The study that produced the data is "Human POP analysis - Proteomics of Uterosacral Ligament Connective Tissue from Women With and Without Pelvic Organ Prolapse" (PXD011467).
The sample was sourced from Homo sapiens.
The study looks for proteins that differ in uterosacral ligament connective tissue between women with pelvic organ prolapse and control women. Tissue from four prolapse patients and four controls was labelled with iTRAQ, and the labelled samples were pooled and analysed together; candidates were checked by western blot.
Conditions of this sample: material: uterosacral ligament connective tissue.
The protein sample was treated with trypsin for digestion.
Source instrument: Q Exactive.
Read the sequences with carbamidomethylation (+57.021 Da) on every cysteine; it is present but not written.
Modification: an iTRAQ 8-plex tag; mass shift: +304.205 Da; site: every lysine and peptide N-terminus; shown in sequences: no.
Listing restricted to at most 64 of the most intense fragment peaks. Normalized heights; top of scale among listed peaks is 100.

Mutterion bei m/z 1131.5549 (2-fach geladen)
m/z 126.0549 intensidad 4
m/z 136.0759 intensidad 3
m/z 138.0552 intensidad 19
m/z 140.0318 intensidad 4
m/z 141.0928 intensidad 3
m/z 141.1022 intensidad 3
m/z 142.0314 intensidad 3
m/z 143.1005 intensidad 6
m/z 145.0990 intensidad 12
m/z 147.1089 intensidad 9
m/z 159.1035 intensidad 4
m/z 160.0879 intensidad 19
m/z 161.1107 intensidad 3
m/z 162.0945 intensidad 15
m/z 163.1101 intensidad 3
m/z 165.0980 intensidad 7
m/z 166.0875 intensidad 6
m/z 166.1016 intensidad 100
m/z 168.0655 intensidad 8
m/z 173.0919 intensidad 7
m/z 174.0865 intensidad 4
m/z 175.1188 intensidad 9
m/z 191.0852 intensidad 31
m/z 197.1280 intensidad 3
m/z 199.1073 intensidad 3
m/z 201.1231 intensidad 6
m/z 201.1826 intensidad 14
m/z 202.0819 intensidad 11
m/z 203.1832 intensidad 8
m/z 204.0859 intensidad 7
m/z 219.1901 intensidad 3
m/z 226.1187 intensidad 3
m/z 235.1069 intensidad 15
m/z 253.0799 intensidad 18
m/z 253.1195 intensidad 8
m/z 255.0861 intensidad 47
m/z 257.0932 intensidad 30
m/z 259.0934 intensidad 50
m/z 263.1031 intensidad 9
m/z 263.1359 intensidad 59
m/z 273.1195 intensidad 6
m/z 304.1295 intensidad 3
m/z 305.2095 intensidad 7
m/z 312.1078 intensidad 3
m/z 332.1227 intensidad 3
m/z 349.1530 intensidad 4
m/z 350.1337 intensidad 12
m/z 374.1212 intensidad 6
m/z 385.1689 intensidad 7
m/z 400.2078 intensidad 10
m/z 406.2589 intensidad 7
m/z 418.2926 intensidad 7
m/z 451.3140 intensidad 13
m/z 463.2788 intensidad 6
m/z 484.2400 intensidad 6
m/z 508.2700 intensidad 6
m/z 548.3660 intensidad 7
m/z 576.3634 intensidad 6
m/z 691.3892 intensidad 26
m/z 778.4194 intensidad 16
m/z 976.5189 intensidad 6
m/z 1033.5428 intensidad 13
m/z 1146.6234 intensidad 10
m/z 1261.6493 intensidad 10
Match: TGLDSPTGIDFSDITANSF (0.99)
Monoisotopic mass: 2261.1006 Da
Intensity explained: 21%
Backbone bonds with an ion: 11 of 18
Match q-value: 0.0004
From protein: Fibronectin (FN1, P02751)
Protein positions: 1447-1465
Order not fixed by the main ion series: P6-T7, F11-N17
Explained peaks: 166.09 is y1 | 235.11 is y2-H2O | 253.12 is y2 | 305.21 is intact tag | 349.15 is y3-H2O | 350.13 is y3-NH3 | 406.26 is b1 | 463.28 is b2 | 548.37 is a3 | 576.36 is b3 | 691.39 is b4 | 778.42 is b5 | 976.52 is b7 | 1033.54 is b8 | 1146.62 is b9 | 1261.65 is b10